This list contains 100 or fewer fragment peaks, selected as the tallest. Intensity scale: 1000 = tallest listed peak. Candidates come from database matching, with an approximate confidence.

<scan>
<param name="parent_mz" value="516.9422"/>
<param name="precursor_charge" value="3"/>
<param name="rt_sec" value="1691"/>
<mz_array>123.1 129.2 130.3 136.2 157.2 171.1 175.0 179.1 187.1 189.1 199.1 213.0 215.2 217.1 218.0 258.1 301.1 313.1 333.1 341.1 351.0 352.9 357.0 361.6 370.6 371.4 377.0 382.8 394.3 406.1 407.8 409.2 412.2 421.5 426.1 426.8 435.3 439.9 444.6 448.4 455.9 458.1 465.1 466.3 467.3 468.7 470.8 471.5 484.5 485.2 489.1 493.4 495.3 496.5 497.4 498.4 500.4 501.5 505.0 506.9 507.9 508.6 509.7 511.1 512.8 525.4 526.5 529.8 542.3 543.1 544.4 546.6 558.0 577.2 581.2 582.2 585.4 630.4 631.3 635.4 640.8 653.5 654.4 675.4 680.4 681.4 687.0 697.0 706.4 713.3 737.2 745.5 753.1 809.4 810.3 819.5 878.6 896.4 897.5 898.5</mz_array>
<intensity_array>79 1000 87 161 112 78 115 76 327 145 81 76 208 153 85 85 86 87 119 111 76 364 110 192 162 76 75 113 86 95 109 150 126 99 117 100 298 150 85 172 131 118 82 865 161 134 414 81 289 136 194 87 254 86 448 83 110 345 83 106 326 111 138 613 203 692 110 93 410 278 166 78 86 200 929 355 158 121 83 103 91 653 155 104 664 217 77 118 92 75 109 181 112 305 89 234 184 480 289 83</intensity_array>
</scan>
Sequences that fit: {"RPASLKSEVDGFSR": "secure, 99%"}
Elemental formula: C66H109N21O22 | Calculated monoisotopic mass: 1547.8056 Da | Precursor mass error: -0.5 ppm | Intensity explained: 46% | Bonds covered: 9 of 13 | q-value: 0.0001 | Protein's organism: Methylorubrum extorquens | Neutral mass: 1547.805 Da
Interpreted peaks:
129.2  a1
394.3  b4-H2O
409.2  y3
412.2  b4
435.3  b8^2+
466.3  y4
467.3  y4 iso1
511.1  p-H2O^3+
512.8  y9^2+
525.4  b5
526.5  b5 iso1
542.3  b10^2+
581.2  y5
582.2  y5 iso1
635.4  b6-H2O or b12-H2O^2+
653.5  b6
654.4  b6 iso1
680.4  y6
681.4  y6 iso1
697.0  y13^2+
809.4  y7
810.3  y7 iso1
896.4  y8
897.5  y8 iso1

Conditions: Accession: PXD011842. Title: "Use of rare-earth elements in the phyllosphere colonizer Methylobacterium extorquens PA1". Organism(s): Methylorubrum extorquens PA1. Cells lysed in 8 M urea by sonication, reduced with TCEP, alkylated with iodoacetamide, trypsin-digested, C18-desalted; nanoLC on a 50 cm EASY-Spray C18 column, Orbitrap Fusion DDA top-speed with HCD and ion-trap MS2. The sample: strain: PA1; material: bacterial cells; setting: in planta (Arabidopsis thaliana phyllosphere). Cleaved with trypsin. Instrument: Orbitrap Fusion, HCD. Fragment masses are of low resolution, good to about 0.5 m/z.